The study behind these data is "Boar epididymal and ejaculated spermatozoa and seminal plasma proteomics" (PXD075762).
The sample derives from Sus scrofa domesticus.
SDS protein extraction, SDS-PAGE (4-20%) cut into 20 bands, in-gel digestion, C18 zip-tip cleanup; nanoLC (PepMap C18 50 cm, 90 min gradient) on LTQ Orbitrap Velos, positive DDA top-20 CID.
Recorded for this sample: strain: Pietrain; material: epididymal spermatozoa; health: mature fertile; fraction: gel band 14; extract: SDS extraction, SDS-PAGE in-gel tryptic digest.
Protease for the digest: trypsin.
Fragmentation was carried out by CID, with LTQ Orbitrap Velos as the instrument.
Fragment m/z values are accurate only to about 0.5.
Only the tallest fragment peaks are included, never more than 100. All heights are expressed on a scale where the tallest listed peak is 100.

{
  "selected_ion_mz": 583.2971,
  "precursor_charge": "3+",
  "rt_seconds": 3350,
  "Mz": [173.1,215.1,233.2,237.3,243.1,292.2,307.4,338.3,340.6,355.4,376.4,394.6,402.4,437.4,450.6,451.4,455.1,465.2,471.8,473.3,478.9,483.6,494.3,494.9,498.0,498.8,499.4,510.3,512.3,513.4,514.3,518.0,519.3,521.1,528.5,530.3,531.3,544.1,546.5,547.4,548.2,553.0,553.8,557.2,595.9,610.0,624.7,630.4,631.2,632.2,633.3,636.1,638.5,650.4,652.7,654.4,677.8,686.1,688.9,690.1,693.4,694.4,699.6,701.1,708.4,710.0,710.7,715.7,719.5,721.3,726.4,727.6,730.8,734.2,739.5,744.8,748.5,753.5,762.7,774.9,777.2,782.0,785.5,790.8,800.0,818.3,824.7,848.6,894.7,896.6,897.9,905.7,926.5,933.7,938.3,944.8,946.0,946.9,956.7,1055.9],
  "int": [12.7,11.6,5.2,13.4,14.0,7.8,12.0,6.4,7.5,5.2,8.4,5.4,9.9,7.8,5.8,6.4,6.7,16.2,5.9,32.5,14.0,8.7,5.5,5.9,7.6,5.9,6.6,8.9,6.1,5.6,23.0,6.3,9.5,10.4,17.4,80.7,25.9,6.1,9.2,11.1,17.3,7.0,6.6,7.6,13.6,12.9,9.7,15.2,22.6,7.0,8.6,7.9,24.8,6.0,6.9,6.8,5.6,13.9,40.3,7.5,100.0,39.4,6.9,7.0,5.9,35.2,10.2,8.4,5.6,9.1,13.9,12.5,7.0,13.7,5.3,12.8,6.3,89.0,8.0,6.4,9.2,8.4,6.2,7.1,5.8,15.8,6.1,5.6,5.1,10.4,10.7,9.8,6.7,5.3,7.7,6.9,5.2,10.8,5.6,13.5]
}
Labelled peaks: 376.4 y_4, 473.3 y_5, 237.3 y_5^2+, 530.3 y_6, 693.4 y_7, 688.9 y_12^2+, 753.5 y_13^2+, 818.3 y_14^2+, 243.1 b_2, 956.7 b_7, 478.9 b_7^2+, 528.5 b_8^2+, 610.0 b_9^2+, 638.5 b_10^2+, 715.7 b_12^2+, 512.3 y_6-H2O, 519.3 b_8-H2O^2+, 215.1 a_2, 531.3 y_6 iso1, 694.4 y_7 iso1
Best candidate: LEELERWVYGPGGSR
Estimated probability: 0.99
Modified residues: none; Explained intensity: 44%; Backbone bonds with an ion: 9 of 14